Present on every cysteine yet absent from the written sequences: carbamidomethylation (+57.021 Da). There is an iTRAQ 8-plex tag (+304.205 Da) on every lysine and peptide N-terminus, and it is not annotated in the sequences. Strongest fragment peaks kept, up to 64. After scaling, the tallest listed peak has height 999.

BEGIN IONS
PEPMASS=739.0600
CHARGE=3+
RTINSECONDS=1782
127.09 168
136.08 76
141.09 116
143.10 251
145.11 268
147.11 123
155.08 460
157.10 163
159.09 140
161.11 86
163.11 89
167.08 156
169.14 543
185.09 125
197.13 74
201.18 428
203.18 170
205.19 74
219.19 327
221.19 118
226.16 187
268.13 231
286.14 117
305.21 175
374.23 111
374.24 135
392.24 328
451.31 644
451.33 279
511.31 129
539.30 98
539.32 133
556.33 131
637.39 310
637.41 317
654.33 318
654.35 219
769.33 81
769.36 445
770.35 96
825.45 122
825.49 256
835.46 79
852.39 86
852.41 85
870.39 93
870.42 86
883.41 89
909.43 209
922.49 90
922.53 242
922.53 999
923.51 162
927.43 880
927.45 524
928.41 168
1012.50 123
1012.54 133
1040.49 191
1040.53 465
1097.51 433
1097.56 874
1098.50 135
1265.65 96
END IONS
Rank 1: SFDDTGLGPVPSTWK, 99%
Modified residues: only the fixed ones | Molecular formula: C87[13C]14H155N23[15N]2O30 | Calculated mass: 2214.1782 Da | Precursor error: -9.0 ppm | Matched intensity: 37% | Cleavages seen: 13 of 14 | Residues whose order the peaks leave open: S12-T13
Ion assignments:
159.09	Imm-W
392.24	b1
451.31	y1
511.31	y6 2+
539.30	b2
637.41	y2
654.35	b3
769.36	b4
825.49	y4
852.41	b5-H2O
870.42	b5
909.43	b6-H2O
922.53	y5
927.43	b6
1012.54	a7
1040.53	b7
1097.56	b8

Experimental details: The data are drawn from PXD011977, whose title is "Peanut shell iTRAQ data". Origin (species): Arachis hypogaea. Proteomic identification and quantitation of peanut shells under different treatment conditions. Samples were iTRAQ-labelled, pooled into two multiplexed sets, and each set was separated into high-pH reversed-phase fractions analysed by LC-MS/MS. Experimental condition: run type: fraction series; material: shell; extract: high-pH reversed-phase peptide fraction; itraq channels: mixed treatment conditions. Peptides were generated by digestion with trypsin. Mass spectrometer used: TripleTOF 5600.